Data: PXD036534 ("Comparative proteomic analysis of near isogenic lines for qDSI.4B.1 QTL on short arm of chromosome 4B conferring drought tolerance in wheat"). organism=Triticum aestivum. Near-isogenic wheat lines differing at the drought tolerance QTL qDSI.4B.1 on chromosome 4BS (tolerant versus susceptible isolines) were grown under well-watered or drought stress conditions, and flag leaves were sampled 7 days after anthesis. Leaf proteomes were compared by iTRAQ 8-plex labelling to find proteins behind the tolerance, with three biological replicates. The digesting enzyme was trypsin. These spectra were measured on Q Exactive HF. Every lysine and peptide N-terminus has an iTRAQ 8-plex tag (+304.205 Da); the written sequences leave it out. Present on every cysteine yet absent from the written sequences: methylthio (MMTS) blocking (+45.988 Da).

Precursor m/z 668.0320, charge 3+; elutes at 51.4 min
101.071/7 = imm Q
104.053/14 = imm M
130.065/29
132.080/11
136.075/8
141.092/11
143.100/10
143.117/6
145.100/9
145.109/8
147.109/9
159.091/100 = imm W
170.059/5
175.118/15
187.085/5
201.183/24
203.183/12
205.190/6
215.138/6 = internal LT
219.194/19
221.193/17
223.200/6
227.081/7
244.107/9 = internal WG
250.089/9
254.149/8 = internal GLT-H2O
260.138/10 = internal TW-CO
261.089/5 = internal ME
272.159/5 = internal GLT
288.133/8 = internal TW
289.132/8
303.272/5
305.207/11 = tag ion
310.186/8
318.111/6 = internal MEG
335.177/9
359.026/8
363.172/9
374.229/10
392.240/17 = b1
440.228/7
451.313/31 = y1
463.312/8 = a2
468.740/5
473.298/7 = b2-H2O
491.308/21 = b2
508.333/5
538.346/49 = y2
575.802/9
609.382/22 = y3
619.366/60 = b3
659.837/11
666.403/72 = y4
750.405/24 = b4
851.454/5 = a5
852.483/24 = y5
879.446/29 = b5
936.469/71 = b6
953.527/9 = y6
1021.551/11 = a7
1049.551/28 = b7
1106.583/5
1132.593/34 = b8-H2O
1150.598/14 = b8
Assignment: SVQMEGLTWGASK (firm, 99%)
Elemental formula: C74[13C]14H144N22[15N]2O26S
Share of listed intensity explained: 69%
Cleavages seen: 12 of 12
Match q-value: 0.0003
Measured neutral mass: 2001.074 Da